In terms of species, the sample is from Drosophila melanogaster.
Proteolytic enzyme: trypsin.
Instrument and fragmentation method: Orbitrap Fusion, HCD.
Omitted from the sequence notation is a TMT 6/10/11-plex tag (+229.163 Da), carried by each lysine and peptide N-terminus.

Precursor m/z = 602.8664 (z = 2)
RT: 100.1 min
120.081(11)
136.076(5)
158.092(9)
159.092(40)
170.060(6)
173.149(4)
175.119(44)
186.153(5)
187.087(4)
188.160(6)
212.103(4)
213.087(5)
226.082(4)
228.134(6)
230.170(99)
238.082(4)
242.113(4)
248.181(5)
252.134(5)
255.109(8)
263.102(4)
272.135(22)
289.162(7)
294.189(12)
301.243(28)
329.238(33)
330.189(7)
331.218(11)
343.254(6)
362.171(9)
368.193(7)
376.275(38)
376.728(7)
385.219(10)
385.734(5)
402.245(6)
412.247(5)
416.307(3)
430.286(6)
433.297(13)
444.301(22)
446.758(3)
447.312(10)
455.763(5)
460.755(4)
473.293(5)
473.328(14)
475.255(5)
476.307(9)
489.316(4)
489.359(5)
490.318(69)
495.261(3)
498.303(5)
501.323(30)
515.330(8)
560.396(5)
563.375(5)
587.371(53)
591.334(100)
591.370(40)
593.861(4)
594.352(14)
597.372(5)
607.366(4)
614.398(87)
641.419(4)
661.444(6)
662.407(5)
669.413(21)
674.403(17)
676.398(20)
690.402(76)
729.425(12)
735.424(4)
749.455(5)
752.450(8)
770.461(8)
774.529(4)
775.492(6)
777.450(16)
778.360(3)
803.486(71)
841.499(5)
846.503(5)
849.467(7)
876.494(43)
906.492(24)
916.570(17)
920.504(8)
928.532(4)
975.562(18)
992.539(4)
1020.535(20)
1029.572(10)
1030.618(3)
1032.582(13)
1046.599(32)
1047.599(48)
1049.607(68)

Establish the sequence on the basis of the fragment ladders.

Given a precursor m/z of 602.8664 and a charge of 2+, the neutral mass equals 1203.718 Da.

y-ion series, C-terminus onward, starting at 19.018 (water plus a proton):
y1 175.119: +156.101 = R
y2 289.162: +114.043 = N
y3 402.245: +113.083 = L/I
y4 515.330: +113.085 = L/I
y5 614.398: +99.068 = V
y6 729.425: +115.027 = D
y7 876.494: +147.069 = F
Whole peptide (MH+) minus the last y ion: 328.23 = V with the terminal +229.16

b series | from N-terminus | start H+ (1.007):
b1 329.238: +328.231 = V with the terminal +229.16
b2 476.307: +147.069 = F
b3 591.334: +115.027 = D
b4 690.402: +99.068 = V
b5 803.486: +113.084 = L/I
b6 916.570: +113.084 = L/I
b7 1030.618: +114.048 = N
From the last b ion to the whole peptide (MH+, less water): 156.10 = R

So the match is VFDVLLNR, and its mass works out to 1203.718 Da. The mass differences alone cannot distinguish L from I.

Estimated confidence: 0.99
Fragment assignments: 120.081 immonium F | 158.092 y1-NH3 | 175.119 y1 | 230.170 tag ion | 272.135 y2-NH3 | 289.162 y2 | 301.243 a1 | 329.238 b1 | 362.171 internal FDV | 385.219 y3-NH3 | 402.245 y3 | 475.255 internal FDVL | 476.307 b2 | 498.303 y4-NH3 | 515.330 y4 | 591.334 b3 | 593.861 p-H2O++ | 594.352 p-NH3++ | 597.372 y5-NH3 | 614.398 y5 | 662.407 a4 | 690.402 b4 | 729.425 y6 | 775.492 a5 | 803.486 b5 | 876.494 y7 | 916.570 b6 | 1030.618 b7